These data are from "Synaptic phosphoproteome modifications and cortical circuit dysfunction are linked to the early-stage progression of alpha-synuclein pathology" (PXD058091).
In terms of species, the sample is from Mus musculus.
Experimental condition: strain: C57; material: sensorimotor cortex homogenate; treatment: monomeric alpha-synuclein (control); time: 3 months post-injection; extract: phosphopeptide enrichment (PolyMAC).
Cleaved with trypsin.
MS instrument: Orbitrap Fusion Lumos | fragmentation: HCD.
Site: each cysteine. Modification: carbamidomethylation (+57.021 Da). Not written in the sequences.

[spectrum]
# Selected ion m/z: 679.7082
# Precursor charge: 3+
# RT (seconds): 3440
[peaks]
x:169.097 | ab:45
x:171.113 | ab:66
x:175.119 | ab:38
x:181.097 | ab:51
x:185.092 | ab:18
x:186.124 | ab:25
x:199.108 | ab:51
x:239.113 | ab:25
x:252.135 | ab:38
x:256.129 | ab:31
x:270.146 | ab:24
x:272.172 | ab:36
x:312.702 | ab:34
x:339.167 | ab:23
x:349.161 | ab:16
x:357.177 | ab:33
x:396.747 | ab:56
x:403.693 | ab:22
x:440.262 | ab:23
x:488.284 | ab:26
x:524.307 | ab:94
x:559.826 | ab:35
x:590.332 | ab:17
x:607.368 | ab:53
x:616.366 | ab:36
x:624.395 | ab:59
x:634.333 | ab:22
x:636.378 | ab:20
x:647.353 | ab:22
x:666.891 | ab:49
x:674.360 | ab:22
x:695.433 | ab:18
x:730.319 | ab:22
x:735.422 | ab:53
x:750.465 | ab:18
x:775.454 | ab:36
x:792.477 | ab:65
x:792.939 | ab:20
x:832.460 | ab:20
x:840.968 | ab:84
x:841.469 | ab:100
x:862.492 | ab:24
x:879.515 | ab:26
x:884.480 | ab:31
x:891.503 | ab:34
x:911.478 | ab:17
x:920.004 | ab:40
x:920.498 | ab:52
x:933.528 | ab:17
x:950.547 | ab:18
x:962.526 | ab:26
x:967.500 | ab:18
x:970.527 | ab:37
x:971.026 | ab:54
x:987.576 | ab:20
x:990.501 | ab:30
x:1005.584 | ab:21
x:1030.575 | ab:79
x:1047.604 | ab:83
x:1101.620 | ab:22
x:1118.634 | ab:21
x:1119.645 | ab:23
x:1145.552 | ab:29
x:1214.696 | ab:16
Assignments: 175.119 = y(1) +R, 272.172 = y(2) +P, 624.395 = y(5) +PVR, 312.702 = y(5)(2+), 695.433 = y(6) +A, 792.477 = y(7) +P, 396.747 = y(7)(2+), 879.515 = y(8) +S, 440.262 = y(8)(2+), 950.547 = y(9) +A, 1047.604 = y(10) +P, 524.307 = y(10)(2+), 1118.634 = y(11) +A, 559.826 = y(11)(2+), 616.366 = y(12)(2+) +L, 666.891 = y(13)(2+) +T, 735.422 = y(14)(2+) +H, 840.968 = y(16)(2+) +PN, 884.480 = y(17)(2+) +S, 920.004 = y(18)(2+) +A, 970.527 = y(19)(2+) +T, 647.353 = y(19)(3+), 199.108 = b(2) +PT, 270.146 = b(3) +A, 357.177 = b(4) +S, 403.693 = b(8)(2+), 990.501 = b(10) +LA, 607.368 = y(5)-17, 775.454 = y(7)-17, 862.492 = y(8)-17, 933.528 = y(9)-17, 1030.575 = y(10)-17, 1101.620 = y(11)-17, 1214.696 = y(12)-17, 832.460 = y(16)-17(2+), 181.097 = b(2)-18, 252.135 = b(3)-18, 339.167 = b(4)-18, 171.113 = a(2), 169.097 = internal AP, 185.092 = internal SP, 239.113 = internal HT, 256.129 = internal ASP, 349.161 = internal PNH, 634.333 = internal PNHTLA, 841.469 = y(16)(2+) iso1, 920.498 = y(18)(2+) iso1, 971.026 = y(19)(2+) iso1, 1119.645 = y(11) iso1
Possible peptides:
1) PTASPNHTLAPASPAPVRPR, 99%
PTMs: none
Molecular formula: C89H145N29O26
Theoretical neutral mass: 2036.0916 Da
Termini: one end was not made by the enzyme